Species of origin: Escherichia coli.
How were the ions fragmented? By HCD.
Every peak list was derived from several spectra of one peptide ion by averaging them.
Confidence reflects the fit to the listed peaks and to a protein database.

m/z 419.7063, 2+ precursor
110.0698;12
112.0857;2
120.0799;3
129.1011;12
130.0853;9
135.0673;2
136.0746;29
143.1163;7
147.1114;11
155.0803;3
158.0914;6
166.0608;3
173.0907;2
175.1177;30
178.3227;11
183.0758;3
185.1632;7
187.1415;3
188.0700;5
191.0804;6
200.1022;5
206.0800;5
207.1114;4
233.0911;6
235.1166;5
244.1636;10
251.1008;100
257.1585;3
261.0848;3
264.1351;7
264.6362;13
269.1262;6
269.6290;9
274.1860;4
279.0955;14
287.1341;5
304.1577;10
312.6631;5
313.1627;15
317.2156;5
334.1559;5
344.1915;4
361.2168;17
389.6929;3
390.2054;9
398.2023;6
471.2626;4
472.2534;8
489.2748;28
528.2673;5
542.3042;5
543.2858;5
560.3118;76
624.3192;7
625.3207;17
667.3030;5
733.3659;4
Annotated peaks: 251.1008 a2, 560.3118 y5, 175.1177 y1, 136.0746 imm Y, 489.2748 y4, 361.2168 y3, 279.0955 b2, 472.2534 y4-17, 158.0914 y1-17, 269.1262 internal-AQS-18, 543.2858 y5-17, 200.1022 internal-AQ, 542.3042 y5-18, 287.1341 internal-AQS, 471.2626 y4-18, 274.1860 y2, 344.1915 y3-17, 261.0848 b2-18, 257.1585 y2-17, 112.0857 imm R-17
Leading candidate: DYAQSVR
Certainty: firm, 99%
Not ruled out: nothing close
Monoisotopic mass: 837.3981 Da; Share of listed intensity explained: 58%; Backbone bonds with an ion: 5 of 6; Order taken from the database: D1-Y2